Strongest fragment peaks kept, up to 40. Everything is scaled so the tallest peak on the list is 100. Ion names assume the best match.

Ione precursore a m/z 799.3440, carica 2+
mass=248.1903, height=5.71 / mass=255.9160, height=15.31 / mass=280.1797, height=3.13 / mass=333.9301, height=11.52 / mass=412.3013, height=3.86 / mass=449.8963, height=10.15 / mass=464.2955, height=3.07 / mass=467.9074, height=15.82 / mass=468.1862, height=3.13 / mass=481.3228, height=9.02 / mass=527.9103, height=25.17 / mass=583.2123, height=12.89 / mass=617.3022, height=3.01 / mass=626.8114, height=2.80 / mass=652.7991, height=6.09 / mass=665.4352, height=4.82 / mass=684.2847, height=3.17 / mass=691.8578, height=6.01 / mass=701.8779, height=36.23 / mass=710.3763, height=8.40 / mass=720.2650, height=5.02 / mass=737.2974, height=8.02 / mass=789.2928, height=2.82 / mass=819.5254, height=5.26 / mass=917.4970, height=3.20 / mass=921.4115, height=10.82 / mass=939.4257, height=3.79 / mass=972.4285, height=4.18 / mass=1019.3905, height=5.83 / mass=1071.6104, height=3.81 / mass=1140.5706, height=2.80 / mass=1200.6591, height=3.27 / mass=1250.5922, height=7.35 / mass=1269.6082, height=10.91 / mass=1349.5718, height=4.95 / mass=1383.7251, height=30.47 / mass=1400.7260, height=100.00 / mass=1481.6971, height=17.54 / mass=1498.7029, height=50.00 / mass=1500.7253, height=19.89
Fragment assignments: 280.1797 y2 | 412.3013 y3 | 468.1862 b4 | 583.2123 b5 | 720.2650 b6 | 1019.3905 b8 | 481.3228 y4-H3PO4 | 917.4970 y7-H3PO4 | 789.2928 b7-H3PO4 | 921.4115 b8-H3PO4 | 1349.5718 b11-H3PO4
Peptide matches:
1. SNEHDHS[+79.9663]K[+4.0251]S[+79.9663]K[+4.0251]EK[+4.0251] [0.90]
Modifications: phosphorylation on S7, a SILAC label on K8, phosphorylation on S9, a SILAC label on K10 and a SILAC label on K12
Molecular formula: C57H82[2H]12N20O29P2
Calculated mass: 1596.6724 Da
Precursor error: +0.7 ppm
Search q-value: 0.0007
Species: Homo sapiens

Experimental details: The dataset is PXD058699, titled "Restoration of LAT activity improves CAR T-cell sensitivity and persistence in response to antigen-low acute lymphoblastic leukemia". Species of origin: Homo sapiens. Protease for the digest: trypsin. The experiment used Q Exactive HF-X as its mass spectrometer. Charge deconvolution was applied to those fragments whose charge was readable.